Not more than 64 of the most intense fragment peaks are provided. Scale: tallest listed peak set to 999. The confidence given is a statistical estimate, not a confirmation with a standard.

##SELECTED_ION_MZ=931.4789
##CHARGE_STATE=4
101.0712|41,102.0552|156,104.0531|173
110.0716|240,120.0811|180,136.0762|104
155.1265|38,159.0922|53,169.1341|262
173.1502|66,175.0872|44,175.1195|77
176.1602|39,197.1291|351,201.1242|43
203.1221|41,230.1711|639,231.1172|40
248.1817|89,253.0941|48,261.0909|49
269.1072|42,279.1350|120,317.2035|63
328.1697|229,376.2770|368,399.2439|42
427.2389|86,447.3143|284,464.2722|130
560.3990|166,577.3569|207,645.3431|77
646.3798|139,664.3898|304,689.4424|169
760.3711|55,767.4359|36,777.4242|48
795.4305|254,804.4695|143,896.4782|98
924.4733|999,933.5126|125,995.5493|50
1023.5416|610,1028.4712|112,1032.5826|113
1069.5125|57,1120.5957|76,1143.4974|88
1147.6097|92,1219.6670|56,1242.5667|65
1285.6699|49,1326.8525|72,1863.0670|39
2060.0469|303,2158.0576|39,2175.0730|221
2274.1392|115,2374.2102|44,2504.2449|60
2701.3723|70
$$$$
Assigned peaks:
b6: 924.4733
intact tag: 230.1711
b7: 1023.5416
y1: 376.2770
internal VP: 197.1291
b4: 664.3898
y14: 2060.0469
y2: 447.3143
internal VP-CO: 169.1341
b5: 795.4305
imm H: 110.0716
internal PVM: 328.1697
y15: 2175.0730
b3: 577.3569
imm F: 120.0811
imm M: 104.0531
y4: 689.4424
y3: 560.3990
imm E: 102.0552
y5: 804.4695
b4-H2O: 646.3798
b2: 464.2722
y6: 933.5126
y16: 2274.1392
y7: 1032.5826
a6: 896.4782
y8: 1147.6097
internal VPVM: 427.2389
internal N(deam)GK(tmt)D: 645.3431
b8: 1120.5957
b1: 317.2035
y18: 2504.2449
b9: 1219.6670
a7: 995.5493
internal ME: 261.0909
internal HD: 253.0941
b5-H2O: 777.4242
internal IS: 201.1242
internal MH: 269.1072
internal VM-CO: 203.1221
internal VM: 231.1172
y15-NH3: 2158.0576
a5: 767.4359
Proposed peptide: (tmt)-SFISMEVPVMVVN(deam)GK(tmt)DDMHDVEDELAK(tmt)
Assignment confidence: 90%
PTMs: a TMT 6/10/11-plex tag on the N-terminus, deamidation on N13, a TMT 6/10/11-plex tag on K15 and a TMT 6/10/11-plex tag on K27 | Theoretical neutral mass: 3721.8862 Da | Cleavages seen: 20 of 26 | Residues whose order the peaks leave open: M10-V11, G14-H19

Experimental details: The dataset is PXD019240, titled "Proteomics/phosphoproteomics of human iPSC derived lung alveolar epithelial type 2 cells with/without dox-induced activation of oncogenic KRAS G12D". The sample originates from Homo sapiens. Cleaved with trypsin. Tandem mass spectra were obtained on Q Exactive HF-X. Charge deconvolution was applied to those fragments whose charge was readable.